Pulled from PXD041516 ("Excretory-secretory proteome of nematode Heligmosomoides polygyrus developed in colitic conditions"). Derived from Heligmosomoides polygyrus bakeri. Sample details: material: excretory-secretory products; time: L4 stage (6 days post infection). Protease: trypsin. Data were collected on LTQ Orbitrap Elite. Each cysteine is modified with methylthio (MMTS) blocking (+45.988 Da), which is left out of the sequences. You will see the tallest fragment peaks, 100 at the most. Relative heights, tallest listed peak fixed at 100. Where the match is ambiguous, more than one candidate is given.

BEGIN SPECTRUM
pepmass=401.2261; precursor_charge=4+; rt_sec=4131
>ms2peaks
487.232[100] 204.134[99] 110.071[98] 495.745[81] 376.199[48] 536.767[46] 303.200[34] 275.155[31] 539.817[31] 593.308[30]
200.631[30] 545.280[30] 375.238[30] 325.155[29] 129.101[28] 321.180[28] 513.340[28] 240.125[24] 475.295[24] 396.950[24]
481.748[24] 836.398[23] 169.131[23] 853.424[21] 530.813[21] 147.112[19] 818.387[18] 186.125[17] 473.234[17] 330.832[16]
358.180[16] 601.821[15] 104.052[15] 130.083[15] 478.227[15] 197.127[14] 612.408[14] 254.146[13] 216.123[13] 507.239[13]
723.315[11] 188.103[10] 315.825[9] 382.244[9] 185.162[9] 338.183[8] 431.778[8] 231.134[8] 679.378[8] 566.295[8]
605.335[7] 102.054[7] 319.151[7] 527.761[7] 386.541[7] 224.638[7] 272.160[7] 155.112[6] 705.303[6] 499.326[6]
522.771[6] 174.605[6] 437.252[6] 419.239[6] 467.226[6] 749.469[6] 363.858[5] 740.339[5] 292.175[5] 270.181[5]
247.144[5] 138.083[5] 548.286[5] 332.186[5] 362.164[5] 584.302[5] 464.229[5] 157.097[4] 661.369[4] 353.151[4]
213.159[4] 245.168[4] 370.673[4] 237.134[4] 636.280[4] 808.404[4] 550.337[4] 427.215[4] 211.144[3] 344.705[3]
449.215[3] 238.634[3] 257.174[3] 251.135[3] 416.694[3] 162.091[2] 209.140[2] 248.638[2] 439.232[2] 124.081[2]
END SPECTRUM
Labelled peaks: 147.112 is y1; 204.134 is y2; 303.200 is y3; 200.631 is y4 2+; 513.340 is y5; 257.174 is y5 2+; 612.408 is y6; 749.469 is y7; 375.238 is y7 2+; 431.778 is y8 2+; 475.295 is y9 2+; 539.817 is y10 2+; 605.335 is y11 2+; 292.175 is b2; 740.339 is b6; 370.673 is b6 2+; 853.424 is b7; 427.215 is b7 2+; 495.745 is b8 2+; 330.832 is b8 3+; 545.280 is b9 2+; 363.858 is b9 3+; 601.821 is b10 2+; 129.101 is y1-H2O; 186.125 is y2-H2O; 382.244 is y4-H2O; 530.813 is y10-H2O 2+; 376.199 is b3-NH3; 507.239 is b4-NH3; 636.280 is b5-NH3; 723.315 is b6-NH3; 362.164 is b6-NH3 2+; 836.398 is b7-NH3; 487.232 is b8-NH3 2+; 536.767 is b9-NH3 2+; 593.308 is b10-NH3 2+; 157.097 is int. VG; 197.127 is int. PV; 209.140 is int. HV-CO; 211.144 is int. IP; 213.159 is int. VI; 237.134 is int. HV; 338.183 is int. SLH; 437.252 is int. SLHV; 467.226 is int. ESLH; 102.054 is Imm-E; 104.052 is Imm-M; 110.071 is Imm-H
Peptide matches:
- (+26.02)-KHTMESLHVIPVGK (prob. 0.85)
Modified residues: an acetaldehyde adduct on the N-terminus | Mass error: -0.4 ppm | Cleavages seen: 12 of 13 | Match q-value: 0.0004 | Residues the ladder does not order: K1-H2